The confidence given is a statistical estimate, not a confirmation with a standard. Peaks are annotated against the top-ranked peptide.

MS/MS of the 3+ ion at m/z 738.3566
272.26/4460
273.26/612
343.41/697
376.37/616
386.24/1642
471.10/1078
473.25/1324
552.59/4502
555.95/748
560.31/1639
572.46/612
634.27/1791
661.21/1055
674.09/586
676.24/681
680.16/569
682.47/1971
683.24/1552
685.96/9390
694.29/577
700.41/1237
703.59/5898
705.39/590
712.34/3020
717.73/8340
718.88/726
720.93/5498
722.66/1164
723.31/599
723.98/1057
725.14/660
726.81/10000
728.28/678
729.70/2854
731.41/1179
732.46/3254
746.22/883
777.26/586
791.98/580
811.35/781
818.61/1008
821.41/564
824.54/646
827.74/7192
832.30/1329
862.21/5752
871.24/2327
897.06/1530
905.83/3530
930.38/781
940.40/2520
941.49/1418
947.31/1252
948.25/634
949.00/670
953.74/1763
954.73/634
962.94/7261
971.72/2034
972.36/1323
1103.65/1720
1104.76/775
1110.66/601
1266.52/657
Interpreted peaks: y2 (272.26), b1 (343.41), y3 (386.24), y4 (473.25), y10++ (555.95), y5 (560.31), b8++ (634.27), y6 (661.21), b4 (682.47), prec-H2O+++ (732.46), b12-H2O++ (818.61), b12++ (827.74), y8 (832.30), b13-H2O++ (862.21), b13++ (871.24), y9-NH3 (930.38), b6 (940.40), b6 13C (941.49), y9 (947.31), y9 13C (948.25), b15++ (971.72), b7 (1103.65), b7 13C (1104.76), y10 (1110.66), b8 (1266.52)
Peptide call: [TMT6plex]-LPEIEEYYDGNTSSNPR [0.90]
Mass error: -0.3 ppm
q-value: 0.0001
Protein: ATP-dependent RNA helicase DDX50 (Ddx50, Q99MJ9)
Stretches of unproven order: P2-I4, G10-N11, P16-R17

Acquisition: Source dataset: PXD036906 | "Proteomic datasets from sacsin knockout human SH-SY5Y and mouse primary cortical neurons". The sample material stems from Mus musculus. Digest: trypsin. The peptide ions were fragmented by CID. Fragment tolerance: 0.5 m/z.